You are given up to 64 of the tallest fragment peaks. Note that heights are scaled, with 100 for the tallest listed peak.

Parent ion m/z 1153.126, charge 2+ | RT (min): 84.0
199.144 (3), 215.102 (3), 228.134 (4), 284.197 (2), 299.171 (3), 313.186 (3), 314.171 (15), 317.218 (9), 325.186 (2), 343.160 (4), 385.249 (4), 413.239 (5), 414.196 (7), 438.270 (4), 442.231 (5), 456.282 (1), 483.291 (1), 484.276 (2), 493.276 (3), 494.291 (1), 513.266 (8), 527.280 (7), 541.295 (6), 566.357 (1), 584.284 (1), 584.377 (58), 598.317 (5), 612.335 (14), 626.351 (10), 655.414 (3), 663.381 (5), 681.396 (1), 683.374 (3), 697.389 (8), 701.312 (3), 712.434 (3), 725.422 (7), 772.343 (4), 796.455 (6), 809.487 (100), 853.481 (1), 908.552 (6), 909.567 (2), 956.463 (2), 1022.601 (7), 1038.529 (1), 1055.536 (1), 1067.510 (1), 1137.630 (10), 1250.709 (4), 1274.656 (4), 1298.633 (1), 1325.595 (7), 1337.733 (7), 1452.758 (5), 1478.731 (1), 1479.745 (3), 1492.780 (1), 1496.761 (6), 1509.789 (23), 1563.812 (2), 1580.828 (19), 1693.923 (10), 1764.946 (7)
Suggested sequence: VVDVQALAGDSIDNVPGAPGIGIK (confidence 0.99)
Modified residues: none
Formula: C101H169N27O34
Explained intensity: 81%
Bond coverage: 18 of 23
Species: Paracoccus denitrificans
Residues whose order the peaks leave open: P19-I21, G22-K24
Peak labels: 199.144: b2, 215.102: internal-VD, 228.134: internal-VQ, 284.197: internal-IGI, 299.171: internal-VQA, 313.186: internal-QAL, 314.171: b3, 317.218: y3, 325.186: internal-VPGA, 343.160: internal-DVQ, 413.239: b4, 414.196: internal-DVQA, 438.270: internal-PGIGI, 442.231: internal-VDVQ, 493.276: internal-PGAPGI, 541.295: b5, 584.377: y6, 612.335: b6, 655.414: y7, 712.434: y8, 725.422: b7, 796.455: b8, 809.487: y9, 853.481: b9, 908.552: y10, 1022.601: y11, 1055.536: b11, 1137.630: y12, 1250.709: y13, 1337.733: y14, 1452.758: y15, 1496.761: b15, 1509.789: y16, 1563.812: y17-NH3, 1580.828: y17, 1693.923: y18, 1764.946: y19

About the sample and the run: This one is from Paracoccus denitrificans SD1. Experimental condition: material: cells. The enzyme used for digestion was trypsin. Acquisition details: instrument Orbitrap Exploris 480, fragmentation HCD.